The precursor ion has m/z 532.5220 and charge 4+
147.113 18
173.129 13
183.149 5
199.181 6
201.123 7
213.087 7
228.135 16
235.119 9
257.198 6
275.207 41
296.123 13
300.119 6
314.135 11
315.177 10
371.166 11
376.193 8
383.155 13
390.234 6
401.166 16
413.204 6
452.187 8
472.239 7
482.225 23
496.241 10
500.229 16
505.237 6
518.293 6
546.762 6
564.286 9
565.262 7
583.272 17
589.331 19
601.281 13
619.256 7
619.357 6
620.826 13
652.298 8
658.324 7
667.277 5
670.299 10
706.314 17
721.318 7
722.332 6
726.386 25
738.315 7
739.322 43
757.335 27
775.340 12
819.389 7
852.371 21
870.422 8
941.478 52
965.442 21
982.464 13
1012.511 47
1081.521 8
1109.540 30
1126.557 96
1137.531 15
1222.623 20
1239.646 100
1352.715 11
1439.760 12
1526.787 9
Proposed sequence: SPDTVTSSILNASQHAQDKK (99%)
Formula: C88H147N27O34
Theoretical neutral mass: 2126.0604 Da
Matched intensity: 74%
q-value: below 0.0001
From protein: Uncharacterized protein (SMACR_06327, A0A8S9A173)
Ions assigned:
mz,ion
1239.646,y11+
1126.557,y10+
941.478,y8+
1012.511,y9+
275.207,y2+
1109.540,y10-NH3+
757.335,b8-H2O+
726.386,y6+
482.225,b5-H2O+
1222.623,y11-NH3+
589.331,y5+
147.113,y1+
583.272,b6-H2O+
500.229,b5+
401.166,b4+
228.135,internal-LN
982.464,b19-NH3++
173.129,internal-TV-CO
383.155,b4-H2O+
296.123,internal-PDT-H2O
601.281,b6+
1439.760,y13+
775.340,b8+
314.135,internal-PDT
1352.715,y12+
670.299,b7-H2O+
1526.787,y14+
376.193,y10+++
870.422,b9-H2O+
452.187,internal-HAQD
213.087,internal-PD
472.239,a5+
201.123,internal-TV
413.204,internal-PDTV
257.198,y2-H2O+
390.234,y3+
300.119,b3+
518.293,y4+
Probable second peptide in the scan: APLPHVYLSNESNR, charge 3, m/z 532.94; its peaks: y4+ 505.237, y6+ 706.314, y7+ 819.389, y9+ 1081.521

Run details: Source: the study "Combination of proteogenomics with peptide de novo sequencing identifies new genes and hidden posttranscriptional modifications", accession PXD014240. The material is from Sordaria macrospora. Digest: trypsin.